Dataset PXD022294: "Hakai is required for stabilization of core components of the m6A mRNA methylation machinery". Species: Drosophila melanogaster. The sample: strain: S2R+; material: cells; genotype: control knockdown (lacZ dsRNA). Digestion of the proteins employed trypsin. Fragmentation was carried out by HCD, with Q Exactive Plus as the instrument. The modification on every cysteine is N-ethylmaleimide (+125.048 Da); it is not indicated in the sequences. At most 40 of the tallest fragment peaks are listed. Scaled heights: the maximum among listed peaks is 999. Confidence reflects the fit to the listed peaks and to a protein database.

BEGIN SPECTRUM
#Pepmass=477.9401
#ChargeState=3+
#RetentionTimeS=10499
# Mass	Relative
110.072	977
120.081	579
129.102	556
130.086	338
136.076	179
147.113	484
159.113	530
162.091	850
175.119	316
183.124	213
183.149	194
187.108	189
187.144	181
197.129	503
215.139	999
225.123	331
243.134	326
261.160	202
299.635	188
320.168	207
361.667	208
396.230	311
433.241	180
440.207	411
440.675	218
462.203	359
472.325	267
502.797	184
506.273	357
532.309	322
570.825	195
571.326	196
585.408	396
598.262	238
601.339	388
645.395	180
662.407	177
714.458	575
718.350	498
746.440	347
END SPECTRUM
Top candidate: SVVESAITLVQSAK
Posterior probability: 0.90
Alternative assignments: n/a
Mods: none
Monoisotopic mass: 1430.7981 Da
Mass error: +0.3 ppm
Matched intensity: 22%
Precursor neutral mass: 1430.798 Da
Order not shown by the fragments: S1-V2, V3-I7, Q11-A13
Annotation: 147.113 y1+, 433.241 y4+, 532.309 y5+, 645.395 y6+, 746.440 y7+, 187.108 b2+, 129.102 y1-H2O+, 130.086 y1-NH3+, 159.113 a2+